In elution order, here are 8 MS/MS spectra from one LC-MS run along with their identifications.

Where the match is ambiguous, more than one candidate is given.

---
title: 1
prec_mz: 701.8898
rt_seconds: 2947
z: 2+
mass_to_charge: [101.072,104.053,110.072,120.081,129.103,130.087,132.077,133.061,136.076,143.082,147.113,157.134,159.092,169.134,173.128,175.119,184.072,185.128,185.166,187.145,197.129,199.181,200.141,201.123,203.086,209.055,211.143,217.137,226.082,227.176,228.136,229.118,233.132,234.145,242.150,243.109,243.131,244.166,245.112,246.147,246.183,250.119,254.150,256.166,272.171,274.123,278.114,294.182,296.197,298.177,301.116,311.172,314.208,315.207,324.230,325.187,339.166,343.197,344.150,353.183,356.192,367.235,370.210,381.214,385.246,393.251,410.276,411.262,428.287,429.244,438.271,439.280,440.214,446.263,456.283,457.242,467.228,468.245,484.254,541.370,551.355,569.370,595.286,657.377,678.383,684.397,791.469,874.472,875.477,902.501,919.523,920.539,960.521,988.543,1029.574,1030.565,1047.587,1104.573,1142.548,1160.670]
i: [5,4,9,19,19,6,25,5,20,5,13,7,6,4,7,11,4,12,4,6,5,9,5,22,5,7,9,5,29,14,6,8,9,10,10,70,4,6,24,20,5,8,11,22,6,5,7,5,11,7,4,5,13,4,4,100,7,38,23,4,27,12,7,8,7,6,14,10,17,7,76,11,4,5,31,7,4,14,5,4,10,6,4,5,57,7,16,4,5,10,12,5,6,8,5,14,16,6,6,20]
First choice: NQLQQLPLSFSK
How sure: 99%
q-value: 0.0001
Measured neutral mass: 1401.765 Da
Order taken from the database: N1-Q2, P7-L8
Fragment ions: 101.072 (imm Q); 120.081 (imm F); 129.103 (y1-H2O); 130.087 (y1-NH3); 147.113 (y1); 226.082 (b2-NH3); 234.145 (y2); 243.109 (b2); 298.177 (int. PLS); 324.230 (int. LPL); 339.166 (b3-NH3); 356.192 (b3); 370.210 (int. QLQ); 381.214 (y3); 411.262 (int. LPLS); 467.228 (b4-NH3); 468.245 (y4); 484.254 (b4); 595.286 (b5-NH3); 678.383 (y6); 791.469 (y7); 902.501 (y8-NH3); 919.523 (y8); 1029.574 (y9-H2O); 1030.565 (y9-NH3); 1047.587 (y9); 1160.670 (y10)

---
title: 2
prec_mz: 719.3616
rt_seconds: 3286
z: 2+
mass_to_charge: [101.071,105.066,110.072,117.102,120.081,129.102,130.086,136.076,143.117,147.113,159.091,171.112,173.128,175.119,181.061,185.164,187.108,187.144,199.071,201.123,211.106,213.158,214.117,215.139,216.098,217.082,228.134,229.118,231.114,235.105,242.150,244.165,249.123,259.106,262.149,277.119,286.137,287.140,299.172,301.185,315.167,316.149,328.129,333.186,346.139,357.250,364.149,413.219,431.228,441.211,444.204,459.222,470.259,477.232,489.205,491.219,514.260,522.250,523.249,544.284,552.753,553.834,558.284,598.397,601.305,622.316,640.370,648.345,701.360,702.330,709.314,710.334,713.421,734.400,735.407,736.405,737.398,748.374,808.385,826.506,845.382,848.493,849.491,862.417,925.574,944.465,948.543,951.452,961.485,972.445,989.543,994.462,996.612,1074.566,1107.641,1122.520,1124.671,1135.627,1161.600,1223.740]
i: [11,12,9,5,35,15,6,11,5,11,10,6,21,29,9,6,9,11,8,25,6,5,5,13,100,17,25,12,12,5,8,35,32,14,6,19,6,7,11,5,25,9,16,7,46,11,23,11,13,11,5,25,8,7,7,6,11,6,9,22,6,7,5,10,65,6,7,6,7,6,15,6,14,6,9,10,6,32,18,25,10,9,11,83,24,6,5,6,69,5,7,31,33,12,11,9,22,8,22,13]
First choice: EFSIVNFGPNASR
How sure: 99%
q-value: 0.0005
Measured neutral mass: 1436.709 Da
Order taken from the database: E1-F2, P9-N10
Fragment ions: 120.081 (imm F); 175.119 (y1); 249.123 (a2); 259.106 (b2-H2O); 262.149 (y2); 277.119 (b2); 333.186 (y3); 346.139 (b3-H2O); 364.149 (b3); 459.222 (b4-H2O); 477.232 (b4); 544.284 (y5); 601.305 (y6); 748.374 (y7); 845.382 (y8-NH3); 862.417 (y8); 944.465 (y9-NH3); 961.485 (y9); 1074.566 (y10); 1161.600 (y11)
Probably co-isolated: SQVQAVIDAGLLPK (2+, m/z 719.91): 147.113 (y1); 216.098 (b2); 244.165 (y2); 315.167 (b3); 357.250 (y3); 514.260 (b5); 713.421 (y7); 826.506 (y8); 925.574 (y9); 996.612 (y10); 1124.671 (y11); 1223.740 (y12)

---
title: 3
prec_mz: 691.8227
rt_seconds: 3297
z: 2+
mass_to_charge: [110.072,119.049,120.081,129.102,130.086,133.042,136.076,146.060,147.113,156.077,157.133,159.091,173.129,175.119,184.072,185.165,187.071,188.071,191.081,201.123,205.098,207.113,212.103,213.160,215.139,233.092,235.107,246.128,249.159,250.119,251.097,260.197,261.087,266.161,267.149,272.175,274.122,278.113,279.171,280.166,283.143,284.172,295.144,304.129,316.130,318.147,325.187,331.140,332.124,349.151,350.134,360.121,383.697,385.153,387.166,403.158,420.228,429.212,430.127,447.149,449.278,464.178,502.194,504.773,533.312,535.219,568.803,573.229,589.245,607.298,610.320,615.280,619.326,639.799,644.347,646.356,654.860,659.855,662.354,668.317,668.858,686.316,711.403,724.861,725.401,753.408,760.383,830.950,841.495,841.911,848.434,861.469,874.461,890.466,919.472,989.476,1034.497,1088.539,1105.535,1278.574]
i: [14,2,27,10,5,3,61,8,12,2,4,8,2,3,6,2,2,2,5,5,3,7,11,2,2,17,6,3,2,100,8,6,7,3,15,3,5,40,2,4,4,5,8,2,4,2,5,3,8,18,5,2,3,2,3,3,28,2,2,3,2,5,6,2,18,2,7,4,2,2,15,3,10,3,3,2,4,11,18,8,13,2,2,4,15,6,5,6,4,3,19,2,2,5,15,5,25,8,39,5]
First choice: NYADAWEIC[Carbamidomethyl]LK
How sure: 99%
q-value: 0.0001
Measured neutral mass: 1381.631 Da
Order taken from the database: N1-Y2
Fragment ions: 129.102 (y1-H2O); 130.086 (y1-NH3); 133.042 (imm C(cam)); 136.076 (imm Y); 147.113 (y1); 159.091 (imm W); 187.071 (int. AD); 207.113 (int. YA-CO); 235.107 (int. YA); 246.128 (int. IC[Carbamidomethyl]-CO); 250.119 (a2); 260.197 (y2); 261.087 (b2-NH3); 274.122 (int. IC[Carbamidomethyl]); 278.113 (b2); 316.130 (int. WE); 331.140 (b3-H2O); 332.124 (b3-NH3); 349.151 (b3); 350.134 (int. YAD); 387.166 (int. AWE); 420.228 (y3); 429.212 (int. WEI); 447.149 (b4-NH3); 464.178 (b4); 502.194 (int. DAWE); 533.312 (y4); 535.219 (b5); 589.245 (int. WEIC[Carbamidomethyl]); 644.347 (y5-H2O); 662.354 (y5); 848.434 (y6); 919.472 (y7); 1034.497 (y8); 1105.535 (y9)

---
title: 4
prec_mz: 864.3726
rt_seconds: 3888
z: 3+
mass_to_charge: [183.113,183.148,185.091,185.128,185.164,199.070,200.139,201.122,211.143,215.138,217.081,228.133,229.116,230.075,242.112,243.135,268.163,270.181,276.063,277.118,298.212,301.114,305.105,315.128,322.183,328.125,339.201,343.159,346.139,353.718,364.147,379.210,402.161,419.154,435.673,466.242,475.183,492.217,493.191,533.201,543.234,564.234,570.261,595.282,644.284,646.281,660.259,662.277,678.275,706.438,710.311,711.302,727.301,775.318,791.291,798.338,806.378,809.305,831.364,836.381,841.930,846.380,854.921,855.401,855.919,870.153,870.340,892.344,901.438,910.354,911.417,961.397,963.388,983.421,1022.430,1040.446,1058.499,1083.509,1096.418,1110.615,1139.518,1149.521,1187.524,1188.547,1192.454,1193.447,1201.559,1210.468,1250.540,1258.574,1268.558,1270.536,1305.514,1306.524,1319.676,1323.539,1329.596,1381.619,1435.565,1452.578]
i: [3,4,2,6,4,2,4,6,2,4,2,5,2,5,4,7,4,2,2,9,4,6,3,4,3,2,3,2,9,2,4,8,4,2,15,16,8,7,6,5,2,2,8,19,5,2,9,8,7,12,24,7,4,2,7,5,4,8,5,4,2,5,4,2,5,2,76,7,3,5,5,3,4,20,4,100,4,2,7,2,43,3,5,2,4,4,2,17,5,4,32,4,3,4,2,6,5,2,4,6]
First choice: ESFEGQMTADNIEVGIC[Carbamidomethyl]DESGFR
How sure: 99%
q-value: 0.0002
Measured neutral mass: 2590.096 Da
Order taken from the database: E1-S2, G5-Q6, A9-D10, F22-R23
Fragment ions: 199.070 (b2-H2O); 200.139 (int. NI-CO); 201.122 (int. EV-CO); 215.138 (int. IE-CO); 217.081 (b2); 228.133 (int. NI); 229.116 (int. EV); 230.075 (int. DN); 243.135 (int. IE); 270.181 (int. VGI); 276.063 (int. C[Carbamidomethyl]D); 277.118 (int. FE); 301.114 (int. ADN); 315.128 (int. EGQ); 322.183 (y2); 343.159 (int. DNI); 346.139 (b3-H2O); 364.147 (b3); 379.210 (y3); 402.161 (int. TADN); 435.673 (y7^2); 466.242 (y4); 475.183 (b4-H2O); 492.217 (y8^2); 493.191 (b4); 570.261 (y10^2); 595.282 (y5); 660.259 (b6-H2O); 678.275 (b6); 710.311 (y6); 791.291 (b7-H2O); 809.305 (b7); 870.340 (y7); 892.344 (b8-H2O); 910.354 (b8); 963.388 (b9-H2O); 983.421 (y8); 1022.430 (y9-H2O); 1040.446 (y9); 1096.418 (b10); 1139.518 (y10); 1192.454 (b11-H2O); 1193.447 (b11-NH3); 1210.468 (b11); 1250.540 (y11-H2O); 1268.558 (y11); 1306.524 (b12-NH3); 1323.539 (b12); 1381.619 (y12); 1435.565 (b13-NH3); 1452.578 (b13)

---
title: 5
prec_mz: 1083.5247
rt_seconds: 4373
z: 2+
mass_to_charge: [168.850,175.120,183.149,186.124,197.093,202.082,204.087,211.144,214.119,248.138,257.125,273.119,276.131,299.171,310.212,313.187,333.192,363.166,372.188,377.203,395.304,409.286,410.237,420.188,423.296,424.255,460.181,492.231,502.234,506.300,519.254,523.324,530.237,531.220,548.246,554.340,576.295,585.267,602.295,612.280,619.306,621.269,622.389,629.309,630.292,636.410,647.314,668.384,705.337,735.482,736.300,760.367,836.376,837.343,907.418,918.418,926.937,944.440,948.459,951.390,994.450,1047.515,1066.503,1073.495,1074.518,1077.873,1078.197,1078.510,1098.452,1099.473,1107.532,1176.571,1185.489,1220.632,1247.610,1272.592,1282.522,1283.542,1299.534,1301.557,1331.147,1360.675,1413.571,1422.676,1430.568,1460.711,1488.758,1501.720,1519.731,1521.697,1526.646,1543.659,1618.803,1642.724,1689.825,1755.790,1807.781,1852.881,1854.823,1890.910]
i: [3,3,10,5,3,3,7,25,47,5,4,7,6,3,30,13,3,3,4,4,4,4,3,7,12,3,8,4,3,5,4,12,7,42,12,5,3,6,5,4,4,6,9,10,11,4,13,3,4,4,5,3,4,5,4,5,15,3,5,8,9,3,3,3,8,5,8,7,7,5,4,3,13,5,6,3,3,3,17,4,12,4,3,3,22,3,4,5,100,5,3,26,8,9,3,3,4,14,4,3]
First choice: QFSNAVPSDLLSAMEEQATK
How sure: 99%
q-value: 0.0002
Measured neutral mass: 2165.035 Da
Order taken from the database: Q1-F2, S8-D9, E16-K20
Fragment ions: 248.138 (a2); 273.119 (int. SNA); 276.131 (b2); 363.166 (b3); 372.188 (int. SNAV); 420.188 (int. FSNA); 460.181 (b4-NH3); 530.237 (b5-H2O); 531.220 (b5-NH3); 548.246 (b5); 576.295 (y5); 602.295 (y11-NH3^2); 629.309 (b6-H2O); 630.292 (b6-NH3); 647.314 (b6); 705.337 (y6); 760.367 (y14^2); 836.376 (y7); 907.418 (y8); 994.450 (y9); 1074.518 (parent-H2O^2); 1107.532 (y10); 1220.632 (y11); 1422.676 (y13); 1501.720 (y14-H2O); 1519.731 (y14); 1618.803 (y15); 1689.825 (y16); 1890.910 (y18)
Probably co-isolated: VNVPLVLMNSFNTDEDTEK (2+, m/z 1083.03): 214.119 (b2); 313.187 (b3); 377.203 (y3); 410.237 (b4); 492.231 (y4); 523.324 (b5); 621.269 (y5); 622.389 (b6); 736.300 (y6); 837.343 (y7); 951.390 (y8); 1098.452 (y9); 1185.489 (y10); 1299.534 (y11); 1430.568 (y12); 1543.659 (y13); 1642.724 (y14)

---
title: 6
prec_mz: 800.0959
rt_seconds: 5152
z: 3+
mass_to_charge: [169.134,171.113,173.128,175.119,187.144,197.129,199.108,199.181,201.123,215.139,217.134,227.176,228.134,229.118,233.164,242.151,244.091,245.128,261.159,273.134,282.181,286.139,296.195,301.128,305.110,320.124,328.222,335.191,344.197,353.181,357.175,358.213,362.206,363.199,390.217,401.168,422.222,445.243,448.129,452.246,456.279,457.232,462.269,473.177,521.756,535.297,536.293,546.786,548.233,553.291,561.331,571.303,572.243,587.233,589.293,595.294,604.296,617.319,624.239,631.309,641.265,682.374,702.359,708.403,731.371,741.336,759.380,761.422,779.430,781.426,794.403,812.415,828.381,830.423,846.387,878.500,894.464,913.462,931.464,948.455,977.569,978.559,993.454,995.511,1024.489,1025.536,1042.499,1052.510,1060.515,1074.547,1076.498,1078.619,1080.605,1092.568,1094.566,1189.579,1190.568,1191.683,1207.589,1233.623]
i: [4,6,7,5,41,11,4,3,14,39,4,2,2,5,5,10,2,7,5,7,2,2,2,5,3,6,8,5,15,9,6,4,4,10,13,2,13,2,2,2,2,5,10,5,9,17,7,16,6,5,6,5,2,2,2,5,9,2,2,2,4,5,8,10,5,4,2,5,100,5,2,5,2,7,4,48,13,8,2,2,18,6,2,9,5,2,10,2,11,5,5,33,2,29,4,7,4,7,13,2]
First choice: TILQDSTATEFLTVVPFLSTSK
How sure: 99%
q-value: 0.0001
Measured neutral mass: 2397.266 Da
Order taken from the database: T1-I2, S6-T7, F17-L18, T20-K22
Fragment ions: 173.128 (int. TV-CO); 187.144 (a2); 197.129 (b2-H2O); 199.181 (int. IL-CO); 201.123 (int. TV); 215.139 (b2); 217.134 (int. PF-CO); 227.176 (int. IL); 233.164 (int. FL-CO); 242.151 (int. LQ); 244.091 (int. QD); 245.128 (int. PF); 261.159 (int. FL); 296.195 (int. VVP); 328.222 (b3); 335.191 (y3); 344.197 (int. VPF); 357.175 (int. LQD); 358.213 (int. PFL); 362.206 (int. FLT); 390.217 (y7^2); 422.222 (y4); 445.243 (int. PFLS); 456.279 (b4); 553.291 (b5-H2O); 571.303 (b5); 682.374 (y6); 759.380 (b7); 761.422 (y7-H2O); 779.430 (y7); 812.415 (b8-H2O); 830.423 (b8); 878.500 (y8); 913.462 (b9-H2O); 931.464 (b9); 977.569 (y9); 1042.499 (b10-H2O); 1060.515 (b10); 1078.619 (y10); 1092.568 (y20^2); 1189.579 (b11-H2O); 1190.568 (b11-NH3); 1191.683 (y11); 1207.589 (b11)

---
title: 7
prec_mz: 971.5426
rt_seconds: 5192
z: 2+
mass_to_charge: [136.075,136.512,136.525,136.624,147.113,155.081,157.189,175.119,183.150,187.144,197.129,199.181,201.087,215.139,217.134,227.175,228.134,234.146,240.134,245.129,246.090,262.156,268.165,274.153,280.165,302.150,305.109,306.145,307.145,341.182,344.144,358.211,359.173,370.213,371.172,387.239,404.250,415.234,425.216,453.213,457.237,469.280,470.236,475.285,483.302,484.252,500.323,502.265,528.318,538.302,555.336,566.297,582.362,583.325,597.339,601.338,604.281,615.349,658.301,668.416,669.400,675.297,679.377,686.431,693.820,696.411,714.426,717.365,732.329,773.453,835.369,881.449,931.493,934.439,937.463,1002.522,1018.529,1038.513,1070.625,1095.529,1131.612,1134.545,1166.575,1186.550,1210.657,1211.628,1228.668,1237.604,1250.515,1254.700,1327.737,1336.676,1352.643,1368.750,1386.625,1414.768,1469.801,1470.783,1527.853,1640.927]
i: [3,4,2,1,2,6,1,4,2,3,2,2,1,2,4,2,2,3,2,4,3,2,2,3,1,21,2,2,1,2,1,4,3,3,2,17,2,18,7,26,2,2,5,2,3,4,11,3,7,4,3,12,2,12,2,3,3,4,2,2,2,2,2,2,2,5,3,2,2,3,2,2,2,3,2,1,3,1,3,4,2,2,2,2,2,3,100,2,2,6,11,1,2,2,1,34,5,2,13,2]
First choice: GPFLISVPLSTIINWER
How sure: 99%
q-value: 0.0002
Measured neutral mass: 1941.071 Da
Order taken from the database: G1-P2, T11-I12, N14-E16
Fragment ions: 155.081 (b2); 175.119 (y1); 187.144 (int. TI-CO); 197.129 (int. VP); 199.181 (int. LI-CO); 215.139 (int. TI); 217.134 (int. PF-CO); 227.175 (int. LI); 228.134 (int. IN); 245.129 (int. PF); 274.153 (a3); 302.150 (b3); 358.211 (int. PFL); 387.239 (a4); 415.234 (b4); 500.323 (a5); 528.318 (b5); 597.339 (b6-H2O); 604.281 (y4); 615.349 (b6); 696.411 (b7-H2O); 717.365 (y5); 931.493 (y7); 1018.529 (y8); 1131.612 (y9); 1210.657 (y10-H2O); 1228.668 (y10); 1327.737 (y11); 1414.768 (y12); 1527.853 (y13); 1640.927 (y14)

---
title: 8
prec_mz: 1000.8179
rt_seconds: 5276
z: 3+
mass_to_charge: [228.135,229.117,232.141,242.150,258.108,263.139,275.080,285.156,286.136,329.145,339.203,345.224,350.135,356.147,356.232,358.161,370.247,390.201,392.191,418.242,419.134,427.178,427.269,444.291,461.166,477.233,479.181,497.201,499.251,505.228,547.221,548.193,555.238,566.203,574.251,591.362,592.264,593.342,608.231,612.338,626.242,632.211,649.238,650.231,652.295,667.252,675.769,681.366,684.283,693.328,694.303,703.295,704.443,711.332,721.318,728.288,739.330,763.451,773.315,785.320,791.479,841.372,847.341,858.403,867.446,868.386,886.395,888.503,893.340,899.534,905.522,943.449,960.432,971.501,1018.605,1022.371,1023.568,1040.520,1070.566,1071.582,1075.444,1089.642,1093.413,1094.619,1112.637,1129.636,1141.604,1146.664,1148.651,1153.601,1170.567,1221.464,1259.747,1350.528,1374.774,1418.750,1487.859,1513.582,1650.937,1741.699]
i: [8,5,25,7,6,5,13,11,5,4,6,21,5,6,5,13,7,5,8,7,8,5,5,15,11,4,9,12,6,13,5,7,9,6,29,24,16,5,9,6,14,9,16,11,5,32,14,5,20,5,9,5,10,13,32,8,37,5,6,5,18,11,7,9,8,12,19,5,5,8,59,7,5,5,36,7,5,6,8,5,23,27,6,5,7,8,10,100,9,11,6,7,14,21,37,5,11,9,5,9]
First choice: NC[Carbamidomethyl]GSFTPEEAQEYIDIGAINSLFVLGR
How sure: 99%
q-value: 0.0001
Measured neutral mass: 2999.432 Da
Order taken from the database: N1-C2, G3-S4, P7-E8, E9-E12, G26-R27
Fragment ions: 228.135 (int. IN); 229.117 (int. ID); 232.141 (y2); 242.150 (int. IGA); 258.108 (int. QE); 275.080 (b2); 329.145 (int. EAQ); 345.224 (y3); 356.147 (int. PEE); 419.134 (b4); 427.269 (y4-NH3); 444.291 (y4); 548.193 (b5-H2O); 555.238 (int. PEEAQ); 566.203 (b5); 591.362 (y5); 649.238 (b6-H2O); 650.231 (b6-NH3); 667.252 (b6); 684.283 (int. PEEAQE); 704.443 (y6); 791.479 (y7); 893.340 (b8); 905.522 (y8); 1018.605 (y9); 1089.642 (y10); 1129.636 (y11-NH3); 1146.664 (y11); 1259.747 (y12); 1350.528 (b12); 1374.774 (y13); 1487.859 (y14); 1513.582 (b13); 1650.937 (y15); 1741.699 (b15)

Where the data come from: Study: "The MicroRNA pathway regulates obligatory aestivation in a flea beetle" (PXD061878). The sample analysed here came from Psylliodes chrysocephalus. Protease: trypsin. Fragmentation: HCD; instrument: Q Exactive.